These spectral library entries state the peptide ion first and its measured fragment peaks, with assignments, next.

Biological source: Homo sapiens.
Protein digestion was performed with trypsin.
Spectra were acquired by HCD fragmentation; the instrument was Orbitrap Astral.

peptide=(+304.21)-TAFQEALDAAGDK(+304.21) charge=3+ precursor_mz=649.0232
110.071 = 9
115.086 = 7
120.081 = 100 Imm-F
185.129 = 8
230.170 = 17
233.166 = 7
258.110 = 13 internal DAA
276.134 = 11
281.187 = 8
300.155 = 9 internal ALD
305.214 = 19 tag ion
312.688 = 28
321.201 = 9
323.179 = 13
323.223 = 12
376.716 = 31
388.285 = 9
388.727 = 10
406.260 = 10 b1
433.271 = 8
441.237 = 36 y10+++
451.322 = 66 y1
451.749 = 15
476.758 = 21
477.296 = 27 b2
562.356 = 11
576.331 = 11
579.377 = 24
590.821 = 9
621.432 = 7
623.368 = 46 y3
624.367 = 53 b3
655.711 = 11
663.361 = 21
676.399 = 8 y4-H2O
690.361 = 14
694.404 = 28 y4
707.378 = 23
734.430 = 9
752.427 = 35 b4
754.872 = 18
765.442 = 17 y5
772.963 = 7
776.448 = 14
801.962 = 8
802.091 = 13
824.364 = 18
849.476 = 8
863.481 = 16
881.464 = 28 b5
892.982 = 11
893.505 = 10
894.994 = 8
902.487 = 8
920.495 = 28
952.506 = 14 b6
982.498 = 12
1013.415 = 36
1024.286 = 12
1058.519 = 8
1067.566 = 8
1165.358 = 16
1209.213 = 10
1436.980 = 11
Conf.: 99%

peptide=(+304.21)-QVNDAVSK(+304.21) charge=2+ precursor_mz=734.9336
143.604 = 31
167.093 = 57
175.118 = 51
195.121 = 43
230.171 = 36
233.191 = 31
244.091 = 24
268.134 = 54
289.200 = 31
304.210 = 23
305.214 = 58 tag ion
388.293 = 43
392.702 = 43
405.276 = 26 a1
419.298 = 25
451.315 = 82 y1
460.758 = 59 y6-NH3++
470.118 = 36
479.289 = 22
484.275 = 36
497.219 = 30
501.763 = 47
503.263 = 27
523.280 = 52
532.336 = 33 b2
533.236 = 23
538.355 = 60 y2
587.808 = 78
594.219 = 29
611.345 = 31
646.392 = 23 b3
674.385 = 36
690.877 = 29
708.456 = 64 y4
761.410 = 59 b4
823.490 = 42 y5
831.980 = 30
846.809 = 71
859.144 = 73
883.410 = 100
911.497 = 22
931.514 = 29 b6
931.570 = 46
945.532 = 31
985.515 = 37
1035.620 = 27
1069.396 = 40
1145.576 = 22
1206.670 = 33
1217.565 = 54
1222.133 = 83
1233.557 = 23
1240.067 = 31
1283.720 = 35
1308.721 = 45
1311.767 = 37
1312.730 = 54
1366.661 = 25
1402.730 = 79
1422.753 = 33
1445.713 = 42
1553.722 = 29
1615.929 = 47
1636.760 = 22
Conf.: 98%